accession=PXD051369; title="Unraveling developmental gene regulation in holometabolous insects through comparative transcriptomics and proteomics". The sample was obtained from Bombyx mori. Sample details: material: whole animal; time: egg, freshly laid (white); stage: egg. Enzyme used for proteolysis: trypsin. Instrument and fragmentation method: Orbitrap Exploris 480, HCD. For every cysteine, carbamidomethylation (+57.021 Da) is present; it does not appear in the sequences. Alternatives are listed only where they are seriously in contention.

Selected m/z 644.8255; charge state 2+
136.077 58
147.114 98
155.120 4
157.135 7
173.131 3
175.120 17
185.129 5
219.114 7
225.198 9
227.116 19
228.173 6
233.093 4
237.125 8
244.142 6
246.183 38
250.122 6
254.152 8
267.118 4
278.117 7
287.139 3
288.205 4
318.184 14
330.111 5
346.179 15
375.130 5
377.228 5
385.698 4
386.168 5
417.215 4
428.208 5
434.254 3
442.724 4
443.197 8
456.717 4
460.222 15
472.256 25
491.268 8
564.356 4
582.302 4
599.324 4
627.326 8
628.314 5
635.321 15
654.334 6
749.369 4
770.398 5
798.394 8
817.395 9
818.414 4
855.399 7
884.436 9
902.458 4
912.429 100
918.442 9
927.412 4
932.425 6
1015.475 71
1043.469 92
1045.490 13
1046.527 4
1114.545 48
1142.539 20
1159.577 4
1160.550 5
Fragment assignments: 147.11 -> y1, 246.18 -> y2, 377.23 -> y3, 491.27 -> y5, 654.33 -> y6, 817.40 -> y7, 932.43 -> y8, 244.14 -> b2, 472.26 -> b4, 635.32 -> b5, 798.39 -> b6, 855.40 -> b7, 428.21 -> b7^2, 912.43 -> b8, 456.72 -> b8^2, 1043.47 -> b9, 1142.54 -> b10, 228.17 -> y2-H2O, 417.22 -> y4-NH3, 227.12 -> b2-NH3, 884.44 -> a8, 1015.48 -> a9, 1114.55 -> a10, 278.12 -> internal-YGG, 136.08 -> imm(Y)
Possible sequences:
1) SRIDYYGGMVK | 99%
Modifications: none; Theoretical neutral mass: 1287.6282 Da; Backbone bonds with an ion: 9 of 10; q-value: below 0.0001